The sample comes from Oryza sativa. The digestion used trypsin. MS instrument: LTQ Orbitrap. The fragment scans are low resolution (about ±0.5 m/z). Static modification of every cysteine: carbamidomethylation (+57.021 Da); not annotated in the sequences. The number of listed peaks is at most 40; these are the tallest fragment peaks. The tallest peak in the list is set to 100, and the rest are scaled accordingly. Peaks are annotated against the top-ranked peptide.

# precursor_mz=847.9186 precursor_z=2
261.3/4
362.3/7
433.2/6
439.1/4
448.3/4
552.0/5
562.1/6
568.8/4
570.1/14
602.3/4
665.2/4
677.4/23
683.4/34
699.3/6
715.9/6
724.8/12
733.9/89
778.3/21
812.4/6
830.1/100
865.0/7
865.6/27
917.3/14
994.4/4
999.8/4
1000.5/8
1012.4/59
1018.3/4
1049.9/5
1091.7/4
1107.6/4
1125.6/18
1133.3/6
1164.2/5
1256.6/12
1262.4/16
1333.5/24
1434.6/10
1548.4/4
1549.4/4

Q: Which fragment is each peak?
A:
261.3	y2+ +NK
362.3	y3+ +T
433.2	y4+ +A
562.1	y5+ +E
677.4	y6+ +D
778.3	y7+ +T
865.6	y8+ +S
1012.4	y9+ +F
1125.6	y10+ +L
1256.6	y11+ +M
733.9	y13++ +PI
439.1	b4+
570.1	b5+ +M
683.4	b6+ +L
830.1	b7+ +F
917.3	b8+ +S
1018.3	b9+ +T
1133.3	b10+ +D
1262.4	b11+ +E
1333.5	b12+ +A
1434.6	b13+ +T
994.4	y9-H2O+
1107.6	y10-H2O+
724.8	y13-H2O++
665.2	b6-H2O+
812.4	b7-H2O+
1000.5	b9-H2O+

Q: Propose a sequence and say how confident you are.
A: DLPIMLFSTDEATNK (almost certain)

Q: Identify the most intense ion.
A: Ion b7+ is the peak at m/z 830.1: the first 7 residues (DLPIMLF), charge 1+.

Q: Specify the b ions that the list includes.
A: b4, b5, b6, b7, b8, b9, b10, b11, b12 and b13.